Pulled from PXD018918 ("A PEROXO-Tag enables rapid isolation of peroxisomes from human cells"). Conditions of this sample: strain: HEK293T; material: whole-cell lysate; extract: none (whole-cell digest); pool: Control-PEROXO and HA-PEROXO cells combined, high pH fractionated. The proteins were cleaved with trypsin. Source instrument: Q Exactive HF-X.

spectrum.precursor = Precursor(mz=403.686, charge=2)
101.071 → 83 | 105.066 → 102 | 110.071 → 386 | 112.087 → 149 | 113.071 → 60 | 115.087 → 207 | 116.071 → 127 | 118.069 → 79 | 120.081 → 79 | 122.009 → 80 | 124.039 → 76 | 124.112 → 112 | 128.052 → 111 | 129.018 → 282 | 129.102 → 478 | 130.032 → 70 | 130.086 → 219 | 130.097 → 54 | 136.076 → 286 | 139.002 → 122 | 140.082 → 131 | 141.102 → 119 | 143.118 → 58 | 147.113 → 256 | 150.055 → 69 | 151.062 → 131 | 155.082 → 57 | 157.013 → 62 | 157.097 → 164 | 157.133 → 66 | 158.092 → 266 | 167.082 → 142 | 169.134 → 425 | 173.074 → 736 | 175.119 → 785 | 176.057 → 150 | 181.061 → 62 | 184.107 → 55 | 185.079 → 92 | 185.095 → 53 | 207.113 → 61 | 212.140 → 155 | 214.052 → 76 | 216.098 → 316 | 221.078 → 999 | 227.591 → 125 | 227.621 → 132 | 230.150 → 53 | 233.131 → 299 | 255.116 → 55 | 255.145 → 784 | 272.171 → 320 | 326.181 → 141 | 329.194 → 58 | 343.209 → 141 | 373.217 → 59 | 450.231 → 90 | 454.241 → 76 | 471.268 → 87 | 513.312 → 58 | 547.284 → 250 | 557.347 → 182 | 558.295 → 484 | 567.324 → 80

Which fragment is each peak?
175.119,y1
272.171,y2
343.209,y3
471.268,y4
558.295,y5
158.092,y1-NH3
255.145,y2-NH3
326.181,y3-NH3
454.241,y4-NH3
227.621,y4-NH3^2+
122.009,a1
221.078,a2
101.071,imm(Q)
112.087,imm(R-NH3)

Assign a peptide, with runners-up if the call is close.
C[Methylthio]VSQAPR
Reliability: very strong, 99%

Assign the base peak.
m/z 221.078 is identified as a2, representing the first 2 residues (CV), charge 1+, minus CO.

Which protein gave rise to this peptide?
Receptor-type tyrosine-protein phosphatase U (PTPRU, Q92729), residues 264 to 270.